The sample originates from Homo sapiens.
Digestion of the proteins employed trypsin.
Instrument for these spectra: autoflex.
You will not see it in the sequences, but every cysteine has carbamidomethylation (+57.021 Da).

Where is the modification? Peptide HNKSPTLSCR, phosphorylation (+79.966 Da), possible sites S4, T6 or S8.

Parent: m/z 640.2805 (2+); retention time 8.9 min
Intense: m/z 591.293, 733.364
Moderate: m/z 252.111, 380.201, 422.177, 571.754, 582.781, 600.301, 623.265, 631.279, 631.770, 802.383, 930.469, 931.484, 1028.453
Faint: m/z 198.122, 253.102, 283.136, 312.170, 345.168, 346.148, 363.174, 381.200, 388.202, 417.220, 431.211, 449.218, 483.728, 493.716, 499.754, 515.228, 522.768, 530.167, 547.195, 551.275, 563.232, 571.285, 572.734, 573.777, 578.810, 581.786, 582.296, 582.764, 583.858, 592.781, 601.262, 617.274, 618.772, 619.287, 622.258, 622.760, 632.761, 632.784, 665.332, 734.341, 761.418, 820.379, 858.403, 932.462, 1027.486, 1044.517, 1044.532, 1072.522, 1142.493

Supporting ion data: b4 at 547.195 and y6 at 733.364. Fit: S4, not T6. The modification must be on S4, not on S8, to fit y3 at 422.177, b4 at 547.195 and y6 at 733.364. The position is S4, as in HNKS[+79.9663]PTLSCR.

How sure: confident, 99%
Interpreted peaks:
* 422.177 = y3 +SCR
* 733.364 = y6 +PTL
* 1028.453 = y8 +KS[+79.9663]
* 1142.493 = y9 +N
* 571.754 = y9^2+
* 252.111 = b2 +HN
* 380.201 = b3 +K
* 547.195 = b4 +S[+79.9663]
* 858.403 = b7 +PTL
* 619.287 = y5-17
* 802.383 = y7-98
* 930.469 = y8-98
* 1044.532 = y9-98
* 522.768 = y9-98^2+
* 563.232 = y9-17^2+
* 363.174 = b3-17
* 449.218 = b4-98
* 530.167 = b4-17
* 591.293 = precursor-98^2+
* 631.279 = precursor-18^2+
* 631.770 = precursor-17^2+